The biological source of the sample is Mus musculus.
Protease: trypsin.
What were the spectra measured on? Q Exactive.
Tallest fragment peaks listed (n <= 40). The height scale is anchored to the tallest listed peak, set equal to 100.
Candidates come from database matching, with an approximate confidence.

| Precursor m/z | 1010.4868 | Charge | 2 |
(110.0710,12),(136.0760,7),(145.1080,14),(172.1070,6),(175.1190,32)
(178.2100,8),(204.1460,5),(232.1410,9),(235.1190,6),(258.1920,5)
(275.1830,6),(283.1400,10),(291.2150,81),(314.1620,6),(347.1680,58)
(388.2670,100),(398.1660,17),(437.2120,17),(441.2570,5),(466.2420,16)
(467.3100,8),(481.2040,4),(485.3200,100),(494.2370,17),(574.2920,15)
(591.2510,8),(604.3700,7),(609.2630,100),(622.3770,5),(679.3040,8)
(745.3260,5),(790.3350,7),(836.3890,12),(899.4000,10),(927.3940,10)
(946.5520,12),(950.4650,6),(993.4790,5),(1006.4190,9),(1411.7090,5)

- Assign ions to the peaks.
  291.2150  y1 +K(+144.10)
388.2670  y2 +P
485.3200  y3 +P
622.3770  y4 +H
1411.7090  y11
232.1410  b1 +(+144.10)-S
347.1680  b2 +D
494.2370  b3 +F
609.2630  b4 +D
1006.4190  b8
467.3100  y3-H2O
604.3700  y4-H2O
591.2510  b4-H2O
745.3260  b6-H2O
204.1460  a1
466.2420  a3
235.1190  internal-HP
283.1400  internal-PGQ
398.1660  internal-DPGQ
110.0710  Imm-H
136.0760  Imm-Y
145.1080  cleaved tag

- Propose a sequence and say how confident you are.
  #1 (+144.10)-SDFDPGQDTYQHPPK(+144.10)	0.99

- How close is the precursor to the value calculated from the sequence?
  Theoretical m/z = 1010.4862, thus error = +0.6 ppm.